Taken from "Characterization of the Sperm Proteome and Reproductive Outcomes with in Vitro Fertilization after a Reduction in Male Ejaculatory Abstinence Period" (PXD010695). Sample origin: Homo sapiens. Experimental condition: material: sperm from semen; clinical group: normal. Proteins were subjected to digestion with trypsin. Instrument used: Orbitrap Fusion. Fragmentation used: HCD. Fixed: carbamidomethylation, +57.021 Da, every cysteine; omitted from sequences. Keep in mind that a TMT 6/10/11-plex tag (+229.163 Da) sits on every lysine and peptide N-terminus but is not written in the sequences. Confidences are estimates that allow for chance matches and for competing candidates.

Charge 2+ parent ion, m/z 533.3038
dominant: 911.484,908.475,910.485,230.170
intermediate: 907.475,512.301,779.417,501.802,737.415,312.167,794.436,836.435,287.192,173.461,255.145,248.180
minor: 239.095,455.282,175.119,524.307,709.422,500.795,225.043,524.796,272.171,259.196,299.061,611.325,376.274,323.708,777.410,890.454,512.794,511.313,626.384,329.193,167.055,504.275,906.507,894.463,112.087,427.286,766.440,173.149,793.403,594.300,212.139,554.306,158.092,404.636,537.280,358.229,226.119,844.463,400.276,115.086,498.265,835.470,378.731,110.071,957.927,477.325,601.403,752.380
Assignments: {"R-NH3 immonium": 112.087, "y1-NH3": 158.092, "y1": 175.119, "internal APG": 226.119, "tag ion": 230.170, "y2-NH3": 255.145, "a1": 259.196, "y2": 272.171, "b1": 287.192, "y3-NH3": 312.167, "y3": 329.193, "b2": 358.229, "a3": 427.286, "b3": 455.282, "b4": 512.301, "prec-NH3++": 524.796, "y5-NH3": 537.280, "y5": 554.306, "y6-NH3": 594.300, "y6": 611.325, "a6": 709.422, "b6": 737.415, "a7": 766.440, "b7-NH3": 777.410, "y8": 779.417, "b7": 794.436}
Top hit: GAPGPQGPR
Probability: 60%
Other contenders: GPAGPQGPR, probability 35%